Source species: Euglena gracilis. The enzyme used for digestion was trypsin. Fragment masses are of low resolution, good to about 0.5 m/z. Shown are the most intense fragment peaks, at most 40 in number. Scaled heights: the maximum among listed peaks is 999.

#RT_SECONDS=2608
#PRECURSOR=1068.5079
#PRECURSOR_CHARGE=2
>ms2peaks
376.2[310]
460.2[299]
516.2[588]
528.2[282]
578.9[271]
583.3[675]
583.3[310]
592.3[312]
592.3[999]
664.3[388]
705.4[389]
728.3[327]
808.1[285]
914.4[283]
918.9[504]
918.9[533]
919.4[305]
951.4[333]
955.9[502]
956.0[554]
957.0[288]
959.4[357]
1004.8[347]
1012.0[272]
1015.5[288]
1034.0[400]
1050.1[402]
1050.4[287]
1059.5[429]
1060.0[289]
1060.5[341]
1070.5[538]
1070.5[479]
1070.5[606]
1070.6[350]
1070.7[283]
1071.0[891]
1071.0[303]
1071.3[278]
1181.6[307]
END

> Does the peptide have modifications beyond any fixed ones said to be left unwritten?
Yes. Modification entry: carbamidomethylation on C3.

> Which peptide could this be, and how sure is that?
IWC[Carbamidomethyl]FGPDTSGPNVITDQTK
Certainty: confident

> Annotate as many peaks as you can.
{"592.3": "y5", "918.9": "y17²⁺", "1059.5": "precursor-H2O²⁺", "705.4": "y6", "664.3": "b5", "959.4": "b8-H2O", "376.2": "y3", "460.2": "b3", "1015.5": "y9", "528.2": "y10-H2O²⁺ or y10-NH3²⁺", "1012.0": "y18²⁺"}

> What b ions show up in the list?
b3 and b5.

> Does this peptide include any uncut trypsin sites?
No, none.